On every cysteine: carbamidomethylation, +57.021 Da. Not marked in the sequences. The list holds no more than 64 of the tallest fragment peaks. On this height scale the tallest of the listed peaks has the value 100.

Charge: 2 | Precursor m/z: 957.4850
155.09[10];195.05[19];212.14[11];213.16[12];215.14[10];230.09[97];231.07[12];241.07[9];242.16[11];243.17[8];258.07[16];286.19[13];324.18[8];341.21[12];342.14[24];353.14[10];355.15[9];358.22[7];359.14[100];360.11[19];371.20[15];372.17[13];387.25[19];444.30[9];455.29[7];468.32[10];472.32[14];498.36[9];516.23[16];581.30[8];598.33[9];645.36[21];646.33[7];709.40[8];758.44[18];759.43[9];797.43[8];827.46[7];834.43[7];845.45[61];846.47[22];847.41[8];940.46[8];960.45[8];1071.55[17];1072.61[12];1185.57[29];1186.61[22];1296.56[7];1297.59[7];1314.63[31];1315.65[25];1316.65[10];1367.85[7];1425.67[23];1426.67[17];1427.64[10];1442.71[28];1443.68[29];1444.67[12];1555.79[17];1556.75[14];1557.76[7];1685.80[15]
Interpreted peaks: y_1 155.09, b_2-18 212.14, b_2-17 213.16, b_2 230.09, y_2 286.19, b_3-18 341.21, b_3-17 342.14, b_3 359.14, b_3+i 360.11, y_3 387.25, a_4 444.30, b_4-17 455.29, b_4 472.32, y_4 516.23, y_5 645.36, y_5+i 646.33, y_6 758.44, y_6+i 759.43, y_7-18 827.46, y_7 845.45, y_7+i 846.47, y_8-18 940.46, y_9 1071.55, y_9+i 1072.61, y_10 1185.57, y_10+i 1186.61, y_11-18 1296.56, y_11 1314.63, y_11+i 1315.65, y_12-17 1425.67, y_12-17+i 1426.67, y_12 1442.71, y_12+i 1443.68, y_13 1555.79, y_13+i 1556.75
Best hit: TQEIQENLLSLEETMK(+8)
Match probability: 0.99
Competing matches: none in contention
Chemical formula: C74[13C]6H136N18[15N]2O31S | Calculated mass: 1912.9543 Da | Intensity explained: 73% | Cleavages seen: 13 of 15 | From protein: Rho guanine nucleotide exchange factor 1 (ARHGEF1, Q92888) | Location: 867-882 | Protein's organism: Homo sapiens | Measured neutral mass: 1912.955 Da | Residues the ladder does not order: T1-Q2

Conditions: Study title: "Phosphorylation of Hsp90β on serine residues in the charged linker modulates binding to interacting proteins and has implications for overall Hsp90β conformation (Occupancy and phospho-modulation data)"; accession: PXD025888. The sample analysed here came from Homo sapiens. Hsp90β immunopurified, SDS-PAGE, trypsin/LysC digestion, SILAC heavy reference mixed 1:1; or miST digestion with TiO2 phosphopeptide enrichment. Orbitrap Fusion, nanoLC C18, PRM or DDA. The measurements were made on Orbitrap Fusion. Expect fragment mass errors of up to 0.5 m/z.